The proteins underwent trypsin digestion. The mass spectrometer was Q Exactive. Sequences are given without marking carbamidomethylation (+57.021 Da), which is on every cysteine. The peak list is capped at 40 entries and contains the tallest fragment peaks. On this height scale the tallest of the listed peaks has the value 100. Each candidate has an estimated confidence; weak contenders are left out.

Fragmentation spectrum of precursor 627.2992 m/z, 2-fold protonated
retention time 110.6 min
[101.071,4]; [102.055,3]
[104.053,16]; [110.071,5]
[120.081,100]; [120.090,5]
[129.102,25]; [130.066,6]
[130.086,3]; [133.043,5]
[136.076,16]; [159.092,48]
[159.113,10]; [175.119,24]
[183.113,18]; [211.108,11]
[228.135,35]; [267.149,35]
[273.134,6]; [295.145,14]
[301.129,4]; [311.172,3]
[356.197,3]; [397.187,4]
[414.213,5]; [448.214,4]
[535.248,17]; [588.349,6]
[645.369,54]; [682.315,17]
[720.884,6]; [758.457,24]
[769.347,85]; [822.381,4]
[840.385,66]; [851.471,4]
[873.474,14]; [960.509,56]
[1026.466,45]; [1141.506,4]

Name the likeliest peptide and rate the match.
{"LNWASFSSGER": "99%"}

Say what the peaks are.
175.119 y1, 448.214 y4, 535.248 y5, 682.315 y6, 769.347 y7, 840.385 y8, 1026.466 y9, 228.135 b2, 414.213 b3, 822.381 y8-H2O, 211.108 b2-NH3, 397.187 b3-NH3, 273.134 internal-NW-CO, 301.129 internal-NW, 102.055 imm E, 120.081 imm F, 159.092 imm W

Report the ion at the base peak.
That's imm F at m/z 120.081, in other words the immonium ion of phenylalanine.

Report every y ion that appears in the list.
y1, y4, y5, y6, y7, y8 and y9.

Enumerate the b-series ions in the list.
b2 and b3.

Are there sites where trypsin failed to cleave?
No.